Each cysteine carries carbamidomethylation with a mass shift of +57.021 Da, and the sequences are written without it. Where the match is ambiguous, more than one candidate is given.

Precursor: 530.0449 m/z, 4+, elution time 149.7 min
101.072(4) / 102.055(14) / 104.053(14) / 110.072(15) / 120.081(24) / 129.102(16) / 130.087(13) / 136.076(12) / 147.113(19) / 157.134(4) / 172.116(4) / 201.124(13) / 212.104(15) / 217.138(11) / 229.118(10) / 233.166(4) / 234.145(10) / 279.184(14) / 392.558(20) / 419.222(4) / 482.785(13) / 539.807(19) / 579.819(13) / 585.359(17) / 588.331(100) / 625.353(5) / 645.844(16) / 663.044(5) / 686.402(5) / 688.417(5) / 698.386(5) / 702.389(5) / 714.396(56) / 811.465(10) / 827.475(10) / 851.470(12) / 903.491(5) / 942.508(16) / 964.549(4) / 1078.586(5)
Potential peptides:
1) MIRALELDPNLYRIGQSK [0.99]
PTMs: none
Monoisotopic mass: 2116.1463 Da
Precursor mass error: +2.0 ppm
Bonds covered: 12 of 17
Source protein: Myosin-10 (MYH10, P35580)
Location: 750-767
Measured neutral mass: 2116.150 Da
Residues whose order the peaks leave open: M1-R3, A4-L5, R13-I14, G15-Q16
Marked peaks: 101.07: imm. Q | 102.06: imm. E | 104.05: imm. M | 129.10: y1-H2O | 130.09: y1-NH3 | 136.08: imm. Y | 147.11: y1 | 201.12: b3 2+ | 212.10: internal PN | 217.14: a2 | 229.12: internal LD | 234.15: y2 | 392.56: y10 3+ | 419.22: y4 | 482.79: y8 2+ | 539.81: y9 2+ | 579.82: y10-NH3 2+ | 585.36: b5 | 588.33: y10 2+ | 645.84: y11 2+ | 686.40: a6 | 688.42: y6 | 702.39: y12 2+ | 714.40: b6 | 827.48: b7 | 851.47: y7 | 942.51: b8 | 964.55: y8 | 1078.59: y9

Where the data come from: This one is from Homo sapiens. Sample details: method: Q Exactive, LC-MS/MS. Protease: trypsin. Method used for fragmentation: HCD.